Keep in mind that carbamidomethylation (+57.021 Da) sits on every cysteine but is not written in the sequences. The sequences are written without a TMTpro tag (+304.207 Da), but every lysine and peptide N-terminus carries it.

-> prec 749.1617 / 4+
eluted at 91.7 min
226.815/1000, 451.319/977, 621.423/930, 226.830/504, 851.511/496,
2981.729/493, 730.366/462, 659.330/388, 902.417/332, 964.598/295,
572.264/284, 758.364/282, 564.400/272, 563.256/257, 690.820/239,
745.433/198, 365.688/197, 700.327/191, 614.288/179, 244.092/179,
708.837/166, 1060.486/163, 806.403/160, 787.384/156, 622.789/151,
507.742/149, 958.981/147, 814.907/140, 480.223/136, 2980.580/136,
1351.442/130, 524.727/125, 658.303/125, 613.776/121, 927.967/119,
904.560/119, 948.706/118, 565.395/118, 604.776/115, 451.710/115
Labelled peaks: int AGD (244.09), y1 (451.32), y2 (564.40), y3 (621.42), b4 (659.33), b5 (730.37), b6 (787.38), y5 (851.51), b7 (902.42), y6 (964.60), b9 (1060.49)
Possible sequences:
1) AN[Ammonia-loss]DAAGDGTTTATVLAQAIITEGLK: doubtful, 35%
2) anything else: leaning, 65%
Measured neutral mass: 2992.618 Da

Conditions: The sample was digested using trypsin. Instrument of acquisition: Orbitrap Fusion Lumos.